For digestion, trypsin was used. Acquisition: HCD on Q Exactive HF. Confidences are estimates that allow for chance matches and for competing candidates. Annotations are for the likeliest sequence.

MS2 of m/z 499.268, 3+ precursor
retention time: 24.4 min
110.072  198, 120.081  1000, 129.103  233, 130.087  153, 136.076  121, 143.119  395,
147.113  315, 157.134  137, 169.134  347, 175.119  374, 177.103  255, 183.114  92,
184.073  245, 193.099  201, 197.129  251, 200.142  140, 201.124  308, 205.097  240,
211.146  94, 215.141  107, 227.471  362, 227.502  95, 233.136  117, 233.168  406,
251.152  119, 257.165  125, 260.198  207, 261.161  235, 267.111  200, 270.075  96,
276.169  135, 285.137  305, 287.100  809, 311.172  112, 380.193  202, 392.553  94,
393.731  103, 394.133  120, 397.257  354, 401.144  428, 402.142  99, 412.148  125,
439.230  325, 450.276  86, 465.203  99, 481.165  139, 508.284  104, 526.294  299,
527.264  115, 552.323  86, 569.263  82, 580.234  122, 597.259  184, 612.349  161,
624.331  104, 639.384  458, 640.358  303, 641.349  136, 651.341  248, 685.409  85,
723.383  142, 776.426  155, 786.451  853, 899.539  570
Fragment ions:
y1 147.113
y2 260.198
y3 397.257
y4 526.294
y5 639.384
y6 786.451
y6^2+ 393.731
y7 899.539
y7^2+ 450.276
b2 287.100
b3 401.144
b5 597.259
y1-H2O 129.103
y1-NH3 130.087
y4-H2O 508.284
b2-NH3 270.075
b4-NH3 481.165
b5-NH3 580.234
internal PV-CO 169.134
internal PV 197.129
internal IF-CO 233.168
internal HL 251.152
internal IF 261.161
internal EH 267.111
internal NPV 311.172
internal LEH 380.193
internal FLEH 527.264
immonium H 110.072
immonium F 120.081
Peptide call: (+57.02)-NDNPVIFLEHLK (prob. 40%); ND(+57.02)NPVIFLEHLK (prob. 35%)